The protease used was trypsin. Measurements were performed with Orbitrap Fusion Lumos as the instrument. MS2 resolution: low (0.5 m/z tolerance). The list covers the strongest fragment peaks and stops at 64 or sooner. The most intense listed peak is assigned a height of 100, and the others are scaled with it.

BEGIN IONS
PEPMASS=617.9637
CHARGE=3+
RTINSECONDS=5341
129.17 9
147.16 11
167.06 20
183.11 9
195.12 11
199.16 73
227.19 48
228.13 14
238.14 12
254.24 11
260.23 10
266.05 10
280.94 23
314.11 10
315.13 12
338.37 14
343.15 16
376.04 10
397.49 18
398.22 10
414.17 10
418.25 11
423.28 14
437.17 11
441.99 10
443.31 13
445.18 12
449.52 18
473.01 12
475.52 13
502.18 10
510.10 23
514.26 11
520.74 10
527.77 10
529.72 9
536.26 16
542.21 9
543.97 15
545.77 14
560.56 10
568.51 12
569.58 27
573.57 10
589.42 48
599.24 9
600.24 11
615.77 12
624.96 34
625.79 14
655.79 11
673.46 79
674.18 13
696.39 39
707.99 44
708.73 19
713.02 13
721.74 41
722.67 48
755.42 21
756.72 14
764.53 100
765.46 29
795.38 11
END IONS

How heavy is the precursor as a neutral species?
1850.869 Da; that is (m/z − 1.00728) times 3.

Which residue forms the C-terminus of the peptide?
R, that is, arginine.

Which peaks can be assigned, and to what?
445.18 [y3], 502.18 [y8^2], 545.77 [y9^2], 624.96 [y11^2], 673.46 [y12^2], 756.72 [y13^2], 227.19 [b2], 707.99 [y13-98^2], 764.53 [y14-98^2], 199.16 [a2], 589.42 [y10^2 or b11^2]

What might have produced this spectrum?
#1 LLLS[Phospho]PASSNVDDDRNR (prob. 0.99)